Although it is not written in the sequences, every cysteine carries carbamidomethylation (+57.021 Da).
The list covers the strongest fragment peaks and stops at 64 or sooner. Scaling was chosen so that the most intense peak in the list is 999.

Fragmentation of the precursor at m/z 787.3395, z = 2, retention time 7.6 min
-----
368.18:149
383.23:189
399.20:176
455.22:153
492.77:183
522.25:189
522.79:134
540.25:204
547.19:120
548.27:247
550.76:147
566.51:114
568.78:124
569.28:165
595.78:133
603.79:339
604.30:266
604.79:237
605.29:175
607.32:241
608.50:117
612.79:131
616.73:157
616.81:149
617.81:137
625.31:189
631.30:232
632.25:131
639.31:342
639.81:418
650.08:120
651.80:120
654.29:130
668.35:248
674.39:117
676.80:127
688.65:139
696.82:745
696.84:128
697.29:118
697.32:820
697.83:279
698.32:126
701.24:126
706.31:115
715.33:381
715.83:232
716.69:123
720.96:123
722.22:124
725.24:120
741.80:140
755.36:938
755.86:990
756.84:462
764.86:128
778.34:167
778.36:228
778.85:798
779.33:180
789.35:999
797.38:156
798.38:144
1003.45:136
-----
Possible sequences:
  SGKQM[Oxidation]NDEKTAADY (0.99)
Modifications: oxidation on M5
Elemental formula: C63H100N18O27S
Theoretical neutral mass: 1572.6726 Da
Share of listed intensity explained: 22%
Backbone bonds with an ion: 8 of 13
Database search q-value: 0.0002
From protein: Ubiquitin-like protein NEDD8 (NEDD8, Q15843)
Taxon: Homo sapiens
Residues whose order the peaks leave open: S1-G2, K3-M5, N6-D7, T10-A11
Fragment assignments: {"y3": 368.18, "b4-H2O": 383.23, "y5-H2O": 522.25, "y5": 540.25, "b5": 548.27, "b11++": 603.79, "b12++": 639.31, "y6": 668.35, "b13++": 696.82, "y12++": 715.33, "p-H2O++": 778.36, "y7": 797.38}

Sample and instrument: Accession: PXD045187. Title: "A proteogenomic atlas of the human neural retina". The sample was prepared from Homo sapiens. The digesting enzyme was chymotrypsin. Note that the instrument was timsTOF Pro 2. Fragment masses are of low resolution, good to about 0.5 m/z.